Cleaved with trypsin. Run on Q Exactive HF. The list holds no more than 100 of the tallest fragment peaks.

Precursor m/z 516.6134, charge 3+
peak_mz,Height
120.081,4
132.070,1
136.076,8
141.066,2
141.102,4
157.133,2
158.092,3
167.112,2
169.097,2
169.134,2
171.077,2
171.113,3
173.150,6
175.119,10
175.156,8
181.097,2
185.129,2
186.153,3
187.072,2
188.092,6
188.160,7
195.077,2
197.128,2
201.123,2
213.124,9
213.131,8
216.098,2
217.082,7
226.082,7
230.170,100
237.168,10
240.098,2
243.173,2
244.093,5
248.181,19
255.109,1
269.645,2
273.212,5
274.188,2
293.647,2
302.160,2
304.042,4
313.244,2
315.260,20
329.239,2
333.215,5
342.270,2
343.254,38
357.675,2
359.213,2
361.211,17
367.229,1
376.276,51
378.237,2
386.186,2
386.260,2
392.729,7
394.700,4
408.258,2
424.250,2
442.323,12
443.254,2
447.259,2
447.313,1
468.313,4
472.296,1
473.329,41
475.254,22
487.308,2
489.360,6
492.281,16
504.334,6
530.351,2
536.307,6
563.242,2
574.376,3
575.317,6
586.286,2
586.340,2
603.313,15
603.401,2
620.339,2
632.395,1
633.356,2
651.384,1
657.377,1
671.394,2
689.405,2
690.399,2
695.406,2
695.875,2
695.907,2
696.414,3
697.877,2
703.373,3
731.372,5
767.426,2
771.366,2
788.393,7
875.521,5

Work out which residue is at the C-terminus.
It is lysine (K).

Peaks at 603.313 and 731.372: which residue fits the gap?
Observed difference: 128.059. Matching residue: glutamine (Q). Residue mass: 128.059.

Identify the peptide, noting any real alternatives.
(tmt)-MNQQGADTPK(tmt)
Confidence: very high, 99%
Alternative assignments: nothing close

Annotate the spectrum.
intact tag 230.170, y1+ 376.276, y2+ 473.329, b2+ 475.254, b1+ 361.211, b3+ 603.313, y2++ 237.168, b5+ 788.393, a3+ 575.317, int GAD 244.093, a1+ 333.215, b4+ 731.372, a4+ 703.373, y3+ 574.376, a2+ 447.259, y4-H2O+ 671.394, b5-NH3+ 771.366, b3-NH3+ 586.286, y4+ 689.405

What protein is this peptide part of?
SEC14-like protein 2 (Sec14l2, Q99J08), residues 394 to 403.